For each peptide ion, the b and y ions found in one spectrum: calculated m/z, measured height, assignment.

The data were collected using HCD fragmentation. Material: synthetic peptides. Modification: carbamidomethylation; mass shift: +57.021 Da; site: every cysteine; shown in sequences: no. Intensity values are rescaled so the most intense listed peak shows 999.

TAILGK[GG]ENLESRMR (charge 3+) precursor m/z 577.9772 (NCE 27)
173.092;200 (b2+),
286.176;150 (b3+),
399.260;20 (b4+),
453.235;20 (y7++),
517.756;40 (y8++),
549.293;10 (y4+),
638.825;70 (y9++),
667.336;819 (y10++),
723.878;999 (y11++),
780.420;629 (y12++),
815.938;70 (y13++)

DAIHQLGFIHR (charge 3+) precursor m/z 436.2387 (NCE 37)
156.593;130 (y2++),
175.119;969 (y1+),
187.071;140 (b2+),
213.135;80 (y3++),
283.140;30 (b5++),
286.669;40 (y4++),
300.155;10 (b3+),
312.178;999 (y2+),
315.180;30 (y5++),
425.262;699 (y3+),
435.751;20 (y7++),
437.214;270 (b4+),
504.280;110 (y8++),
565.273;280 (b5+),
572.330;280 (y4+),
629.352;609 (y5+),
678.357;70 (b6+),
735.378;130 (b7+),
742.436;370 (y6+),
870.494;340 (y7+),
882.447;10 (b8+)

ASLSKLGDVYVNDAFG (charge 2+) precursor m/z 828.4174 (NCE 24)
159.076;42 (b2+),
223.108;874 (y2+),
272.160;42 (b3+),
294.145;104 (y3+),
359.193;146 (b4+),
409.172;83 (y4+),
436.248;21 (b9++),
487.287;146 (b5+),
517.779;146 (b10++),
523.215;229 (y5+),
567.314;270 (b11++),
600.372;250 (b6+),
622.283;166 (y6+),
624.335;83 (b12++),
657.393;146 (b7+),
681.849;999 (b13++),
692.841;21 (y13++),
717.367;770 (b14++),
749.383;62 (y14++),
772.420;208 (b8+),
785.346;291 (y7+),
790.901;270 (b15++),
871.488;791 (b9+),
884.415;21 (y8+),
1034.552;645 (b10+),
1056.463;42 (y10+),
1133.620;645 (b11+),
1169.547;42 (y11+),
1247.663;125 (b12+),
1297.642;42 (y12+),
1362.690;187 (b13+),
1384.674;83 (y13+),
1433.727;541 (b14+)

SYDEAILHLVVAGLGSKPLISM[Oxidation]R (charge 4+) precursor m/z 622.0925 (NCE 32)
175.119;50 (y1+),
205.097;20 (y3++),
251.103;440 (b2+),
366.130;190 (b3+),
366.707;130 (y6++),
409.186;60 (y3+),
430.755;50 (y7++),
465.222;50 (b8++),
474.271;20 (y8++),
495.172;30 (b4+),
502.781;110 (y9++),
521.764;20 (b9++),
522.270;60 (y4+),
559.324;40 (y10++),
565.331;160 (y16+++),
566.209;30 (b5+),
587.834;210 (y11++),
603.026;110 (y17+++),
623.353;230 (y12++),
635.354;40 (y5+),
640.720;90 (y18+++),
664.399;210 (y19+++),
672.887;240 (y13++),
707.414;190 (y20+++),
722.421;220 (y14++),
732.407;709 (y6+),
745.756;999 (y21+++),
778.963;220 (y15++),
800.110;50 (y22+++),
847.493;260 (y16++),
860.502;40 (y7+),
904.035;170 (y17++),
929.436;40 (b8+),
947.534;40 (y8+),
960.577;30 (y18++),
996.095;20 (y19++),
1004.556;90 (y9+),
1042.520;60 (b9+),
1141.589;40 (b10+),
1174.661;30 (y11+),
1240.657;10 (b11+),
1245.698;30 (y12+),
1344.767;10 (y13+)

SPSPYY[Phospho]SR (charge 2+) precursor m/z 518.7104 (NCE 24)
175.119;20 (y1+),
185.092;410 (b2+),
262.151;20 (y2+),
272.124;280 (b3+),
334.626;40 (y4++),
369.177;10 (b4+),
383.152;559 (y5++),
426.668;659 (y6++),
475.194;380 (y7++),
505.181;80 (y3+),
668.244;150 (y4+),
765.297;999 (y5+),
852.329;480 (y6+),
862.302;10 (b7+)

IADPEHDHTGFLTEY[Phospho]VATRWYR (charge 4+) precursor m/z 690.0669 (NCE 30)
175.119;40 (y1+),
185.128;170 (b2+),
300.155;130 (b3+),
338.182;20 (y2+),
391.209;20 (y5++),
426.727;30 (y6++),
458.201;20 (b8++),
476.262;20 (y7++),
508.725;20 (b9++),
524.262;30 (y3+),
537.236;30 (b10++),
597.776;50 (y8++),
610.770;50 (b11++),
660.644;10 (y15+++),
662.298;80 (y9++),
667.312;20 (b12++),
693.302;10 (b18+++),
698.986;20 (y16+++),
712.822;240 (y10++),
744.672;150 (y17+++),
745.335;130 (b19+++),
769.364;110 (y11++),
782.357;40 (b14++),
820.037;999 (y19+++),
842.898;40 (y12++),
858.380;330 (y20+++),
861.716;20 (b21+++),
871.409;160 (y13++),
882.059;330 (y21+++),
915.396;20 (b8+),
921.932;120 (y14++),
990.462;90 (y15++),
1047.975;60 (y16++),
1116.505;30 (y17++)

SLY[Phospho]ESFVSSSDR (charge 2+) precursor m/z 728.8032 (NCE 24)
175.119;60 (y1+),
201.123;280 (b2+),
290.146;30 (y2+),
377.178;80 (y3+),
399.193;10 (y7++),
444.153;380 (b3+),
464.210;220 (y4+),
551.242;999 (y5+),
573.196;260 (b4+),
628.745;110 (y10++),
650.310;509 (y6+),
660.228;160 (b5+),
685.287;70 (y11++),
797.379;340 (y7+),
807.296;100 (b6+),
884.411;450 (y8+),
906.365;180 (b7+),
993.396;40 (b8+),
1013.453;350 (y9+),
1256.483;639 (y10+)

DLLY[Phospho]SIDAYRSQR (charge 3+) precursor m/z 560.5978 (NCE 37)
175.119;180 (y1+),
229.118;350 (b2+),
273.659;20 (y4++),
303.178;40 (y2+),
342.202;30 (b3+),
355.191;40 (y5++),
390.210;110 (y3+),
390.709;829 (y6++),
448.223;240 (y7++),
504.765;160 (y8++),
546.311;20 (y4+),
548.281;689 (y9++),
669.796;999 (y10++),
672.264;30 (b5+),
709.374;30 (y5+),
726.338;649 (y11++),
780.411;50 (y6+),
895.438;20 (y7+)

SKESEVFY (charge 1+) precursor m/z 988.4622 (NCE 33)
216.134;619 (b2+),
329.150;330 (y2+),
345.177;779 (b3+),
428.218;130 (y3+),
432.209;300 (b4+),
561.251;979 (b5+),
660.320;999 (b6+),
807.388;599 (b7+)

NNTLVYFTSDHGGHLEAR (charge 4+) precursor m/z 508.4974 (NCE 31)
175.119;60 (y1+),
188.103;20 (y3++),
229.093;280 (b2+),
244.645;30 (y4++),
246.156;220 (y2+),
292.819;40 (y8+++),
330.141;80 (b3+),
331.162;20 (y9+++),
360.172;50 (y10+++),
370.196;50 (y7++),
375.199;120 (y3+),
393.855;100 (y11+++),
438.725;320 (y8++),
442.878;120 (y12+++),
488.283;110 (y4+),
496.239;160 (y9++),
497.232;180 (y13+++),
530.255;70 (y14+++),
539.755;430 (y10++),
542.293;20 (b5+),
567.950;20 (y15+++),
590.279;999 (y11++),
625.342;50 (y5+),
663.813;979 (y12++),
682.363;80 (y6+),
705.357;20 (b6+),
739.385;260 (y7+),
745.345;849 (y13++),
794.879;330 (y14++),
851.421;40 (y15++),
852.425;20 (b7+),
876.443;100 (y8+),
991.470;30 (y9+),
1078.502;40 (y10+),
1179.550;40 (y11+)